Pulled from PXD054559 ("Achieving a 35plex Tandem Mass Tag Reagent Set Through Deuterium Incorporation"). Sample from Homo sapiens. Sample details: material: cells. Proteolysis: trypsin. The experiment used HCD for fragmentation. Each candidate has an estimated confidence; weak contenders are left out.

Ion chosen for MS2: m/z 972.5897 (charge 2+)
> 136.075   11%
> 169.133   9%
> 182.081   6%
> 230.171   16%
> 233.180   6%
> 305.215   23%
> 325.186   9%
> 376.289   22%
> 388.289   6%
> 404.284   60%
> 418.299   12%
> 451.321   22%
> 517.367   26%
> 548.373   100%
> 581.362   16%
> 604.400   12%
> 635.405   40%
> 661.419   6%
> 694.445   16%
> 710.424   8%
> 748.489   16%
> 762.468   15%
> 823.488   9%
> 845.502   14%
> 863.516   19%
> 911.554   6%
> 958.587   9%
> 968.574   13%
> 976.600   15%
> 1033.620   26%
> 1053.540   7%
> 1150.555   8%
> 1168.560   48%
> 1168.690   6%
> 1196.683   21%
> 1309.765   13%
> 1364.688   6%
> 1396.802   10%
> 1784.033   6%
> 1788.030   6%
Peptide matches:
1. (+304.21)-VISGTTLGYLSPK(+304.21) (0.99)
Mods: a TMTpro tag on the N-terminus and a TMTpro tag on K13
Chemical formula: C77[13C]14H152N16[15N]4O25
Share of listed intensity explained: 72%
Bonds covered: 12 of 12
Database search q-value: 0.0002
Observed mass: 1943.165 Da
Order not fixed by the main ion series: none
Fragment ions:
548.373	y2
404.284	b1
635.405	y3
517.367	b2
1033.620	b8
305.215	whole tag
376.289	a1
451.321	y1
1196.683	b9
863.516	b6
748.489	y4
976.600	b7
762.468	b5
845.502	b6-H2O
968.574	y6
1309.765	b10
604.400	b3
136.075	Imm-Y
1396.802	b11
958.587	b7-H2O
661.419	b4
911.554	y5
1168.690	a9